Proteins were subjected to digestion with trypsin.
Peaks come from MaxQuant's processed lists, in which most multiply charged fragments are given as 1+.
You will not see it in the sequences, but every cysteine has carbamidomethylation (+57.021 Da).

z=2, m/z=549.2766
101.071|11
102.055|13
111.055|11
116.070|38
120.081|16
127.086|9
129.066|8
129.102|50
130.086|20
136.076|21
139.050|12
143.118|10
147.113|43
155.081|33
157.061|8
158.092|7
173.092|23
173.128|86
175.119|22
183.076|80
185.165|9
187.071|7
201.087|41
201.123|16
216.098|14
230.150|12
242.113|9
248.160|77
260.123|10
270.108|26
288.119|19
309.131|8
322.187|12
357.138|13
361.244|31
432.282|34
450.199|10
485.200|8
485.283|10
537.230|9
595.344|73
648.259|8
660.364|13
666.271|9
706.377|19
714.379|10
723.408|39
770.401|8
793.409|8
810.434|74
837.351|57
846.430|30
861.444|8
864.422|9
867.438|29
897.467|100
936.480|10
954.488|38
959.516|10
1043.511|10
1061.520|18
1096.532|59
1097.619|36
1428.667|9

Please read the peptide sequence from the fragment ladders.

A neutral mass of 1096.539 Da follows from the precursor at m/z 549.2766 with charge 2+.

With water plus a proton (19.018) as the starting point, the y ladder from the C-terminus reads:
y1 147.113: +128.095 = K
y2 248.160: +101.047 = T
y3 361.244: +113.084 = L/I
y4 432.282: +71.038 = A
y5 595.344: +163.062 = Y
y6 723.408: +128.064 = Q
y7 810.434: +87.026 = S
y8 897.467: +87.033 = S
y9 954.488: +57.021 = G
Gap between the last y ion and the whole peptide (MH+): 143.06 = T with the terminal +42.01

b ladder, read from the N-terminal end, beginning with a proton (1.007):
b2 201.087: +200.080 = a mass that would fit A + E
b3 288.119: +87.032 = S
b 666.271: +378.152 = a stretch of undetermined residues

For the matched peptide, [Acetyl]-TGSSQYAITK, the calculated mass is 1096.540 Da. The masses do not tell L from I, so that choice is not read from the ladders.

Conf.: probable
Identified fragments: 147.113 [y1], 248.160 [y2], 361.244 [y3], 432.282 [y4], 595.344 [y5], 723.408 [y6], 810.434 [y7], 897.467 [y8], 954.488 [y9], 201.087 [b2], 288.119 [b3], 666.271 [b6], 129.102 [y1-H2O], 130.086 [y1-NH3], 230.150 [y2-H2O], 706.377 [y6-NH3], 793.409 [y7-NH3], 936.480 [y9-H2O], 183.076 [b2-H2O], 270.108 [b3-H2O], 357.138 [b4-H2O], 485.200 [b5-H2O], 648.259 [b6-H2O], 116.070 [a1], 173.092 [a2], 260.123 [a3], 216.098 [SQ internal], 450.199 [SQYA internal], 101.071 [immonium Q], 136.076 [immonium Y]